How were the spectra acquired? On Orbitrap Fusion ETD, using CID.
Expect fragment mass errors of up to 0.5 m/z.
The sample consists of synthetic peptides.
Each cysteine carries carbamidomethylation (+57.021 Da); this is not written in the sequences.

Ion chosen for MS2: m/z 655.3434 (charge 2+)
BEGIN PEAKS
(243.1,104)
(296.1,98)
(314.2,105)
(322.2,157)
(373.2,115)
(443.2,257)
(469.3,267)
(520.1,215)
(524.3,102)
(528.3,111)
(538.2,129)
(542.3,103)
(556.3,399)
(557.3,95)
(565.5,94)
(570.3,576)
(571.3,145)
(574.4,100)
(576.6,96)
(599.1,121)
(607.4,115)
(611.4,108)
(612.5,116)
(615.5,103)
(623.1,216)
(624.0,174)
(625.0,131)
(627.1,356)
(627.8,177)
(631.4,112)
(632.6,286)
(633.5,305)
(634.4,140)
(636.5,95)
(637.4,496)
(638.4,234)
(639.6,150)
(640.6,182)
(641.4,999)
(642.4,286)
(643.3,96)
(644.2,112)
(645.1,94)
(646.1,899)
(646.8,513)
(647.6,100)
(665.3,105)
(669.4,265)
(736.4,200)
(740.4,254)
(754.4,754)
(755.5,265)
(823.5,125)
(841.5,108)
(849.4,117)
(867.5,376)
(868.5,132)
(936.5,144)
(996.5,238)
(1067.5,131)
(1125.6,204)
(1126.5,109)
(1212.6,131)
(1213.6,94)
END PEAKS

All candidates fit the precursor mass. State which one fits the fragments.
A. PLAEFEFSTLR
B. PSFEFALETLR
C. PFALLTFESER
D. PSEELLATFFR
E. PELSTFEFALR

Which one? D, PSEELLATFFR. How many b and y ions does each candidate match? 2 for A, 4 for B, 4 for C, 15 for D and 3 for E.

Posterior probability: 99%
Fragment assignments:
mz,ion
322.2,y2
469.3,y3
570.3,y4
641.4,y5
754.4,y6
867.5,y7
996.5,y8
1125.6,y9
1212.6,y10
314.2,b3
443.2,b4
556.3,b5
669.4,b6
740.4,b7
841.5,b8
296.1,b3-H2O
538.2,b5-H2O
823.5,b8-H2O
528.3,a5
646.1,parent-H2O^2+
557.3,b5 iso1
571.3,y4 iso1
642.4,y5 iso1
755.5,y6 iso1
868.5,y7 iso1
1126.5,y9 iso1
1213.6,y10 iso1